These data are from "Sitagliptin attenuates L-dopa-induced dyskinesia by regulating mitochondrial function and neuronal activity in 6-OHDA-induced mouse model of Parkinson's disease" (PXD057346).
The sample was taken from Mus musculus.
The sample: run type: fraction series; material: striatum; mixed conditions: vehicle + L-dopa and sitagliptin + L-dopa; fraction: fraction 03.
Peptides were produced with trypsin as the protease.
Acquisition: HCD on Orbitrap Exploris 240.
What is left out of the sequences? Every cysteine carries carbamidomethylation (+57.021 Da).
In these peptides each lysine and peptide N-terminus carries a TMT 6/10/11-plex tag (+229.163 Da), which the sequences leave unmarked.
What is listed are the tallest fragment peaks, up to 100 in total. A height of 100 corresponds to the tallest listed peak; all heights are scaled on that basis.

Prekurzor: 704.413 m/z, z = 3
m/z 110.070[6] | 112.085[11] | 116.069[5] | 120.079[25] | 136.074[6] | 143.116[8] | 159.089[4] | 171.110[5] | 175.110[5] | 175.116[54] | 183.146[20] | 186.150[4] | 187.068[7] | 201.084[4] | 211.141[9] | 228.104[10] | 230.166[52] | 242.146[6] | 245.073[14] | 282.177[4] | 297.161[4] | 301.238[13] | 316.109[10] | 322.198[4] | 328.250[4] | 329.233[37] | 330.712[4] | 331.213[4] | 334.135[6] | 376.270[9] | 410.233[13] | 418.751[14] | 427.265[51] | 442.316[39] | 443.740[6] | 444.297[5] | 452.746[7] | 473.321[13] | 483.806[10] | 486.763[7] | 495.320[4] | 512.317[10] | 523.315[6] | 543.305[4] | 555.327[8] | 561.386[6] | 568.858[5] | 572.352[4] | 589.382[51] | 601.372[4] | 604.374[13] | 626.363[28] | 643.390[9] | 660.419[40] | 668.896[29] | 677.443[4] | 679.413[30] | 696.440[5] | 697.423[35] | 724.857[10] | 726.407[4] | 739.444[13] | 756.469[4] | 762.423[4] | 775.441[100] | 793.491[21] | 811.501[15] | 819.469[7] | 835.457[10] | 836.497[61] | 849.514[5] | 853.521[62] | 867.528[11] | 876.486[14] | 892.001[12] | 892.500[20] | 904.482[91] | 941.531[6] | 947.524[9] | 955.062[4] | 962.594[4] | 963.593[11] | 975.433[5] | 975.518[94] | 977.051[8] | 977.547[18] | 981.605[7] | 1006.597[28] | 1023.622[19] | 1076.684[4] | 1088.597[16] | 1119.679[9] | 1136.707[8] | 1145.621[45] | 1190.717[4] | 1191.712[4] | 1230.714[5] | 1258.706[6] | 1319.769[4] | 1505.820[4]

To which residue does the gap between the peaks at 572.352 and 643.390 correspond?
Gap: 71.038 | Match: alanine (A) | Residue mass: 71.037

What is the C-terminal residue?
Arginine [R].

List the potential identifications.
VLFADEALGLPLAQLRR
Chance of being right: 99%

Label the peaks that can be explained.
Imm-R-NH3 112.085
Imm-F 120.079
int LG-CO 143.116
int LG 171.110
y1 175.116
int LP-CO 183.146
int AD 187.068
int EA 201.084
int LP 211.141
intact tag 230.166
int QL 242.146
int DE 245.073
int PLA 282.177
a1 301.238
int ADE 316.109
y5++ 322.198
b1 329.233
y2 331.213
int FAD 334.135
int PLAQ 410.233
y7-NH3++ 418.751
y7++ 427.265
b2 442.316
y3 444.297
y8++ 483.806
y9++ 512.317
int PLAQL 523.315
y4-NH3 555.327
a3 561.386
y10++ 568.858
y4 572.352
b3 589.382
y11++ 604.374
y5-NH3 626.363
y5 643.390
b4 660.419
y12++ 668.896
int PLAQLR 679.413
y13++ 726.407
y6-NH3 739.444
y6 756.469
b5 775.441
y15++ 835.457
y7-NH3 836.497
y7 853.521
a6 876.486
y16++ 892.001
y16++ isotope 892.500
b6 904.482
a7 947.524
b7 975.518
y9-NH3 1006.597
y9 1023.622
b8 1088.597
y10-NH3 1119.679
y10 1136.707
b9 1145.621
y11-NH3 1190.717
y11-NH3 isotope 1191.712
a10 1230.714
b10 1258.706
y12-NH3 1319.769
y14-NH3 1505.820